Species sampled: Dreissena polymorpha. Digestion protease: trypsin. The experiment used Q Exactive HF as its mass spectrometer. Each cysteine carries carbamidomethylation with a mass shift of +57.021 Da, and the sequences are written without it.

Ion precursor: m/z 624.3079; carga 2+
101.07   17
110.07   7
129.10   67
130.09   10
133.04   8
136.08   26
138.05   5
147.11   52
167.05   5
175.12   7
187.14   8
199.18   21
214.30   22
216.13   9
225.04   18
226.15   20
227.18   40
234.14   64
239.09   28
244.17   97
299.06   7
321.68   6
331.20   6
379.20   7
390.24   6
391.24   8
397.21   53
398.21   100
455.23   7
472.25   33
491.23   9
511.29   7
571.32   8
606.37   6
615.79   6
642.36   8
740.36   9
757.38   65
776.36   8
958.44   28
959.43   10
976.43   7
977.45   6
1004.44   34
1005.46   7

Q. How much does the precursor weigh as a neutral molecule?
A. M = (m/z − 1.00728) × 2 = 1246.601 Da.

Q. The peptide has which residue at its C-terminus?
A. Lysine (K).

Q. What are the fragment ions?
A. y1+ +K = 147.11, y2+ +P = 244.17, y3+ +S = 331.20, y4+ +C = 491.23, y7+ +VAN[Deamidated] = 776.36, b4+ = 472.25, b5+ +V = 571.32, b6+ +A = 642.36, b6++ = 321.68, b7+ +N[Deamidated] = 757.38, b7++ = 379.20, b9+ +CS = 1004.44, y1-H2O+ = 129.10, y1-NH3+ = 130.09, y2-H2O+ = 226.15, b4-NH3+ = 455.23, b7-NH3+ = 740.36, p-NH3++ = 615.79, C(cam) immonium = 133.04

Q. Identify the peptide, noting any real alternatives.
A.
* RLSDVAN[Deamidated]CSPK (confidence 0.99)

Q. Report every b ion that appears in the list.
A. b4, b5, b6, b7 and b9.

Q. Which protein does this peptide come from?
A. Uncharacterized protein (DPMN_172585, A0A9D4E3Y1), residues 70 to 80.

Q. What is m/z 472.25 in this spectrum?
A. The ion observed at m/z 472.25 is b4+. It represents the first 4 residues (RLSD), charge 1+.